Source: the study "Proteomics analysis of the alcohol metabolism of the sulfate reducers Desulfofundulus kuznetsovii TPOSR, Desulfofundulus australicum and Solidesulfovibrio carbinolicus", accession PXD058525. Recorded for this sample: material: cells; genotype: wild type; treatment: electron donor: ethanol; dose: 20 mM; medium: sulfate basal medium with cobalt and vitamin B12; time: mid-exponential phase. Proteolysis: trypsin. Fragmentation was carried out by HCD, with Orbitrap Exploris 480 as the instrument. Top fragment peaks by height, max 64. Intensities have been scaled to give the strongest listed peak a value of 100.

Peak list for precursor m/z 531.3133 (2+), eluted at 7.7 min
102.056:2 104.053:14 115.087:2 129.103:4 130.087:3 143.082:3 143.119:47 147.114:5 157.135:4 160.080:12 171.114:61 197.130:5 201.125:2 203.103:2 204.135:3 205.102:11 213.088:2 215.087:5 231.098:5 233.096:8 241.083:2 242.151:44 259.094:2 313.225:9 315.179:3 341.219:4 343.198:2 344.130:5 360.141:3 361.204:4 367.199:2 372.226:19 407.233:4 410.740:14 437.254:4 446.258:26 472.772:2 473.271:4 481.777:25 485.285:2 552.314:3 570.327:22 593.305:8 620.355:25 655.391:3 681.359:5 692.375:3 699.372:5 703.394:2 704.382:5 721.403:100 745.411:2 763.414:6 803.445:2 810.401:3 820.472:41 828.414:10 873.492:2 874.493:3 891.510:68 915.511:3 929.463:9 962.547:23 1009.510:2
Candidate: VAAVTGRPYK (almost certain, 99%)
Monoisotopic mass: 1060.6029 Da
Error: +8.6 ppm
Backbone bonds with an ion: 7 of 9
From protein: Pyruvate:ferredoxin oxidoreductase (nifJ, A0A4P6HK05)
Position in protein: 250-259
Neutral mass: 1060.612 Da
Order taken from the database: G6-R7, P8-Y9
Peak identities: y1 147.114 | y3 407.233 | y5 620.355 | y6 721.403 | y6^2+ 361.204 | y7 820.472 | y7^2+ 410.740 | y8 891.510 | y8^2+ 446.258 | y9 962.547 | y9^2+ 481.777 | b2 171.114 | b3 242.151 | b4 341.219 | b7 655.391 | b9 915.511 | y1-H2O 129.103 | y1-NH3 130.087 | y6-H2O 703.394 | y6-NH3 704.382 | y7-NH3 803.445 | y8-H2O 873.492 | y8-H2O^2+ 437.254 | y9-H2O^2+ 472.772 | a2 143.119 | a4 313.225 | int AA-CO 115.087 | int AA 143.082 | int VT 201.125 | int TGR 315.179 | int AAVT 343.198
Looks chimeric with: MTEEPTPAGK/2 at m/z 530.76, with y2 204.135 | b2 233.096 | y4 372.226 | y5 473.271 | y6 570.327 | y7 699.372 | y8 828.414 | y9 929.463